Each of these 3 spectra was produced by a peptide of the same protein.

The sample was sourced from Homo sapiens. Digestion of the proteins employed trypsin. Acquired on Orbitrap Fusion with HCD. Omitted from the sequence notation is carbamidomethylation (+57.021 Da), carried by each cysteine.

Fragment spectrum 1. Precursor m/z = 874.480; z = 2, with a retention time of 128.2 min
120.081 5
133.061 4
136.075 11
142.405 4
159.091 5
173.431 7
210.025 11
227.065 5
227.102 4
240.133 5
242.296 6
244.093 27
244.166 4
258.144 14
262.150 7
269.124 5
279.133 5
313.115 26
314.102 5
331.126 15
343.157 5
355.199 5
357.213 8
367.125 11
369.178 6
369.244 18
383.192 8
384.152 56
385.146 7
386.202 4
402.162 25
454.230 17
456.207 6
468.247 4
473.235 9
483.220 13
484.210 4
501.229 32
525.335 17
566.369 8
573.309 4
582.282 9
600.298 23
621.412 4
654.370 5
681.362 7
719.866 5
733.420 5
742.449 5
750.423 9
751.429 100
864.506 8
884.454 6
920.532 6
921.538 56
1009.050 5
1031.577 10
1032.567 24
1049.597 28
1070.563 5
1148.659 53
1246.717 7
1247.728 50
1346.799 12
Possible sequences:
- DQSAVVVQGLPEGVAFK(+4.03) 99%
Fragment assignments:
Imm-F	120.081
b2-NH3	227.065
internal PE	227.102
internal SAV-H2O	240.133
b2	244.093
internal SAV	258.144
b3-H2O	313.115
b3-NH3	314.102
b3	331.126
internal SAVV	357.213
y3	369.244
internal PEGV	383.192
b4-H2O	384.152
internal QSAV	386.202
b4	402.162
internal PEGVA	454.230
a5	473.235
b5-H2O	483.220
b5-NH3	484.210
b5	501.229
y5	525.335
b6-H2O	582.282
b6	600.298
y6	654.370
b7-H2O	681.362
y7-H2O	733.420
y7	751.429
y8	864.506
b9	884.454
y9	921.538
y10-H2O	1031.577
y10-NH3	1032.567
y10	1049.597
y11	1148.659
y12	1247.728
y13	1346.799

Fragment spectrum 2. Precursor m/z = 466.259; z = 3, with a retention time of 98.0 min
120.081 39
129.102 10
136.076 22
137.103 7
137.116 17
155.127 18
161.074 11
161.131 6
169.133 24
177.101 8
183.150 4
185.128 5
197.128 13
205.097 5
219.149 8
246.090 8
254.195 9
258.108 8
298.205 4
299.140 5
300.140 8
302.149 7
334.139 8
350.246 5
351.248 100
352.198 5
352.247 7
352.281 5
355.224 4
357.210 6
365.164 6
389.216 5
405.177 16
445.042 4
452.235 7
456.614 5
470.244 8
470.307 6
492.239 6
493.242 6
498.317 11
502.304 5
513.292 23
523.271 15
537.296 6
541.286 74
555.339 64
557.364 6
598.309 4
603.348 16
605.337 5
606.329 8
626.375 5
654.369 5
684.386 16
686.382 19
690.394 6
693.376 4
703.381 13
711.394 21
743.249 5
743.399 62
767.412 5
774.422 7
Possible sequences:
- K(+8.01)FGEAIGMGFPVK(+8.01) 99%
Fragment assignments:
Imm-F	120.081
y1-H2O	137.116
y1	155.127
internal PV-CO	169.133
internal FG-CO	177.101
internal AI	185.128
internal PV	197.128
internal FG	205.097
internal GMG	246.090
y2	254.195
internal GEA	258.108
internal GFP	302.149
internal FGE	334.139
y3	351.248
internal FGEA	405.177
b4-H2O	452.235
b4	470.244
y4	498.317
a5	513.292
b5-H2O	523.271
b5	541.286
y5	555.339
a6	626.375
b6	654.369
y6	686.382
b7-H2O	693.376
b7	711.394
y7	743.399

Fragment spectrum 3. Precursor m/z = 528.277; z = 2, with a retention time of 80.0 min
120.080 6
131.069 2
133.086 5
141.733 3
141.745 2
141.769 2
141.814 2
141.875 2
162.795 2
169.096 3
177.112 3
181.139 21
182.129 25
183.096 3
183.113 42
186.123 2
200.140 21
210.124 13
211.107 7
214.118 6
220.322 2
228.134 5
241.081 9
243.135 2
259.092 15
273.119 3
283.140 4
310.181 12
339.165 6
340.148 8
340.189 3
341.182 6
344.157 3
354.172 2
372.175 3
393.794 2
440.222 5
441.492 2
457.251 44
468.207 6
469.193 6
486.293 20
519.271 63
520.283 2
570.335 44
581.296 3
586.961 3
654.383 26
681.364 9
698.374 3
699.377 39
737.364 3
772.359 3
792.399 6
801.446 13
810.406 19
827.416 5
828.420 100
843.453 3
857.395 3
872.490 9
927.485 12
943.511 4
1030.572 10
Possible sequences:
- QVEELFER(+6.02) 99%
Fragment assignments:
Imm-F	120.080
y1	181.139
a2	200.140
b2-H2O	210.124
b2-NH3	211.107
b2	228.134
internal EE-H2O	241.081
internal EL	243.135
internal EE	259.092
y2	310.181
b3-H2O	339.165
b3-NH3	340.148
internal EEL	372.175
y3-NH3	440.222
y3	457.251
b4-H2O	468.207
b4-NH3	469.193
precursor-H2O(2+)	519.271
y4	570.335
b5-H2O	581.296
y5-H2O	681.364
y5	699.377
y6-H2O	810.406
y6	828.420
b7-H2O	857.395
y7	927.485

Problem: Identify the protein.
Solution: General transcription factor II-I (GTF2I, P78347).

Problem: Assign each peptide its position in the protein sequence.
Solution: DQSAVVVQGLPEGVAFK (144-160), QVEELFER (364-371), KFGEAIGMGFPVK (879-891).

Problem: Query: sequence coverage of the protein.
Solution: They cover 38 of 998 residues (4%).